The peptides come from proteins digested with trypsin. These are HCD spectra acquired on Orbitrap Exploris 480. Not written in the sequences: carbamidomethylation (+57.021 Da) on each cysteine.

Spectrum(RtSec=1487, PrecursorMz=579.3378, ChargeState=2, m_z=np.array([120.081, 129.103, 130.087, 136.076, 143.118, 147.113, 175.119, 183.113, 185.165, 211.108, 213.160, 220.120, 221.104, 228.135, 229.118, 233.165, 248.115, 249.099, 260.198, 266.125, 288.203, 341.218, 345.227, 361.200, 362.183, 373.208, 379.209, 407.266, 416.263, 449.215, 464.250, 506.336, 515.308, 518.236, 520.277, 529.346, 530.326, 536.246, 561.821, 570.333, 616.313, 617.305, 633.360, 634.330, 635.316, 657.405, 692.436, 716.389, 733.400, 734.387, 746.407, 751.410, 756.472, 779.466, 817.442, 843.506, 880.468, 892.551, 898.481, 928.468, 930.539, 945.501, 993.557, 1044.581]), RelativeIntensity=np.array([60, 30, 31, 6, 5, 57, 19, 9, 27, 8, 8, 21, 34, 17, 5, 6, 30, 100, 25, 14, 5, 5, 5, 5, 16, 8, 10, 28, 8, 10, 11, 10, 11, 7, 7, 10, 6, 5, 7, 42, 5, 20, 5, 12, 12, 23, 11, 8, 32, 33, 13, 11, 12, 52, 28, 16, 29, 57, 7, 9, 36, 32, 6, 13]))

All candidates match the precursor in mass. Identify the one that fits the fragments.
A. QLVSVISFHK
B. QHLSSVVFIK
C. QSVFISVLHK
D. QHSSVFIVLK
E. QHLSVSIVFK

B

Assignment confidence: 99%
Peak annotations: b2-NH3 = 249.099; imm(F) = 120.081; y8 = 892.551; y1 = 147.113; y7 = 779.466; p-H2O++ = 570.333; b7-NH3 = 734.387; b7-H2O = 733.400; y1-NH3 = 130.087; b2-H2O = 248.115; y1-H2O = 129.103; b8-H2O = 880.468; y3 = 407.266; y2 = 260.198; b3-NH3 = 362.183; b2 = 266.125; b6-H2O = 634.330; b6-NH3 = 635.316; y6 = 692.436; y9++ = 515.308; b7 = 751.410; y4 = 506.336; b4-NH3 = 449.215; b3 = 379.209; int. SSVV = 373.208; b8 = 898.481; b9-H2O = 993.557; b3-H2O = 361.200; b5-NH3 = 536.246